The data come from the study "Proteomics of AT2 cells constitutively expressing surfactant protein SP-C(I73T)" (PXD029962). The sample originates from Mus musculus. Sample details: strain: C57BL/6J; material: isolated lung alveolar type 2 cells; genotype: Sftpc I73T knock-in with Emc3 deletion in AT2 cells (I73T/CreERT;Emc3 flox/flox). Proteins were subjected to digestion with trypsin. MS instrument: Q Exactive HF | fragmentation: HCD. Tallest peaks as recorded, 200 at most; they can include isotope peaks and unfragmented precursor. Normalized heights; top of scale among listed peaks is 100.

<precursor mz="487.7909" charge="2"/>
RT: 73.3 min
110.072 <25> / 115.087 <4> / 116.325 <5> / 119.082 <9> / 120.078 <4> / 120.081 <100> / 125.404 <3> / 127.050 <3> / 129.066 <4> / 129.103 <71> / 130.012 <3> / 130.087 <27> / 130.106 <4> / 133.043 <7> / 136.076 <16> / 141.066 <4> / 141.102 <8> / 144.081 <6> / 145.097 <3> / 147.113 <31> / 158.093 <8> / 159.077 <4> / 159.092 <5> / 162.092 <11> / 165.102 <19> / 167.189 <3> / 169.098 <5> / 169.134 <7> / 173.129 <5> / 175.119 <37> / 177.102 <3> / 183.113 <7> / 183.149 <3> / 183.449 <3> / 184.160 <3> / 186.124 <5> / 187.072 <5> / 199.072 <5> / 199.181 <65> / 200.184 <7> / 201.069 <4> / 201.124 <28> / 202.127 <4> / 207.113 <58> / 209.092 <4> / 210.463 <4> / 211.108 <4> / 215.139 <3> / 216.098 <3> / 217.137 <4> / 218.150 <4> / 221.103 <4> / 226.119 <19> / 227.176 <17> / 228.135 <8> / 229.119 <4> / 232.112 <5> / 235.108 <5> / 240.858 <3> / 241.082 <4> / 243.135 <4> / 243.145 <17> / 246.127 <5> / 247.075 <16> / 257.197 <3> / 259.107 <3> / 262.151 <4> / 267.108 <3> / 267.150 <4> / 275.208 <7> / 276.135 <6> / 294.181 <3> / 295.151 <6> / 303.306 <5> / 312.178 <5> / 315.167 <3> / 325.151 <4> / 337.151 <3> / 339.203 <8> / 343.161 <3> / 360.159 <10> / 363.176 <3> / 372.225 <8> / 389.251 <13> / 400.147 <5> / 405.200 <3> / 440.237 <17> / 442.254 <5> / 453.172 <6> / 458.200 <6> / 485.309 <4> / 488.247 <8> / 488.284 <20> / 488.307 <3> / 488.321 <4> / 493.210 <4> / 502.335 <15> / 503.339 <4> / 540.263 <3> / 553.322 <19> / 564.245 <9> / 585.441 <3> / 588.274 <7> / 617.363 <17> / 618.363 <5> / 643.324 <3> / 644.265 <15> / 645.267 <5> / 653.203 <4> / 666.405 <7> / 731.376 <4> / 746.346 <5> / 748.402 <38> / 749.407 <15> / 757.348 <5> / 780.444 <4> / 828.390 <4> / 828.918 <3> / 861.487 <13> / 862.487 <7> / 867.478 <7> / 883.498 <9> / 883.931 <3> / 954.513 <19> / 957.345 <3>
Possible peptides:
1. LLMDLNKK 99%
Mods: none
Precursor mass error: +4.3 ppm
Share of listed intensity explained: 32%
Bond coverage: 7 of 7
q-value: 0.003
Protein's organism: Mus musculus
Precursor neutral mass: 973.567 Da
Labelled peaks: 129.103 -> y1-H2O+ | 130.087 -> y1-NH3+ | 130.106 -> y1-H2O+ isotope | 147.113 -> y1+ | 199.181 -> a2+ | 200.184 -> a2+ isotope | 227.176 -> b2+ | 257.197 -> y2-H2O+ | 275.208 -> y2+ | 343.161 -> internal-DLN | 360.159 -> internal-LMD | 372.225 -> y3-NH3+ | 389.251 -> y3+ | 485.309 -> y4-NH3+ | 502.335 -> y4+ | 503.339 -> y4+ isotope | 617.363 -> y5+ | 618.363 -> y5+ isotope | 731.376 -> y6-NH3+ | 748.402 -> y6+ | 749.407 -> y6+ isotope | 861.487 -> y7+ | 862.487 -> y7+ isotope